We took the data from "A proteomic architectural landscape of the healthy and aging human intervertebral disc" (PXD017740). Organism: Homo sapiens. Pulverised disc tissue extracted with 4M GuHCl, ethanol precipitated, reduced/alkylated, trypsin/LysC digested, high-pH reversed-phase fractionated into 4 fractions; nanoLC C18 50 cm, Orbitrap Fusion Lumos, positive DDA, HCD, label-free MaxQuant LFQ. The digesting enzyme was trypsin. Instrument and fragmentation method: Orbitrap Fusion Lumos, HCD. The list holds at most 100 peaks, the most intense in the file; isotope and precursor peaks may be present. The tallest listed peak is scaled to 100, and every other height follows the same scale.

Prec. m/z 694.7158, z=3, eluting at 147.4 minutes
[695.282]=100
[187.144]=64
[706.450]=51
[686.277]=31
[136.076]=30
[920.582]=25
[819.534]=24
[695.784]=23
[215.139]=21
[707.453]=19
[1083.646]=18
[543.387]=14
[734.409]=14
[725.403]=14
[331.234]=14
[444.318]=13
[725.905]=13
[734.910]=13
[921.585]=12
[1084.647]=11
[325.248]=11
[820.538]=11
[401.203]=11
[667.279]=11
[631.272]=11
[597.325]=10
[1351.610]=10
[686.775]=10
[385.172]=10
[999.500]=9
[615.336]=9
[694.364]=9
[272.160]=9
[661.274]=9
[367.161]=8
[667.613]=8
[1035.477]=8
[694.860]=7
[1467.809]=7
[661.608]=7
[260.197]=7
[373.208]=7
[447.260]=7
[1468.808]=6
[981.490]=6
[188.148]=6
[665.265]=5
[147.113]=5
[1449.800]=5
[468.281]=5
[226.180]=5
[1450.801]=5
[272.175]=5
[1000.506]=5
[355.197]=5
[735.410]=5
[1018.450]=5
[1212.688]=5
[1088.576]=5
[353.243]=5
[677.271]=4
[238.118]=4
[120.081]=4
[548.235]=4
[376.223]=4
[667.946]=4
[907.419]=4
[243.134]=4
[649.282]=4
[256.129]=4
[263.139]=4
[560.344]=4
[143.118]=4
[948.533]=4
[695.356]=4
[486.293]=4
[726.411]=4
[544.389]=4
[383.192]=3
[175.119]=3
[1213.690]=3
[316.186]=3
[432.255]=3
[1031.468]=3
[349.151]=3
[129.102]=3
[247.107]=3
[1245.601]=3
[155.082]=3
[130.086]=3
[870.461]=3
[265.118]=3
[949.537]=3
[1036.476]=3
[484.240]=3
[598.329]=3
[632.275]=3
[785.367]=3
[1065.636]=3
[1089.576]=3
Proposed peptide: TITGLEPGTEYTIYVIALK [99%]
Modified residues: none
Chemical formula: C97H156N20O30
Calculated monoisotopic mass: 2081.1296 Da
Error: -1.9 ppm
Bond coverage: 15 of 18
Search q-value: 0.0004
Organism: Homo sapiens
Peptide ends: one end was not made by the enzyme
Peak identities:
- 129.102: y1-H2O
- 130.086: y1-NH3
- 136.076: imm Y
- 147.113: y1
- 155.082: int PG
- 187.144: a2
- 188.148: a2 M+1
- 215.139: b2
- 238.118: int PGT-H2O
- 243.134: int LE
- 247.107: int YT-H2O
- 256.129: int PGT
- 260.197: y2
- 263.139: int YV
- 265.118: int YT
- 272.160: int ITG
- 316.186: b3
- 331.234: y3
- 355.197: b4-H2O
- 373.208: b4
- 376.223: int IYV
- 385.172: int EPGT
- 401.203: int TGLE
- 444.318: y4
- 447.260: int YVIA
- 468.281: b5-H2O
- 486.293: b5
- 543.387: y5
- 544.389: y5 M+1
- 548.235: int PGTEY
- 597.325: b6-H2O
- 598.329: b6-H2O M+1
- 615.336: b6
- 649.282: int PGTEYT
- 706.450: y6
- 707.453: y6 M+1
- 725.403: y13-H2O^2
- 725.905: y13-H2O^2 M+1
- 726.411: y13-H2O^2 M+2
- 734.409: y13^2
- 734.910: y13^2 M+1
- 735.410: y13^2 M+2
- 819.534: y7
- 820.538: y7 M+1
- 870.461: b9
- 920.582: y8
- 921.585: y8 M+1
- 981.490: b10-H2O
- 999.500: b10
- 1000.506: b10 M+1
- 1065.636: y9-H2O
- 1083.646: y9
- 1084.647: y9 M+1
- 1212.688: y10
- 1213.690: y10 M+1
- 1245.601: b12-H2O
- 1449.800: y13-H2O
- 1450.801: y13-H2O M+1
- 1467.809: y13
- 1468.808: y13 M+1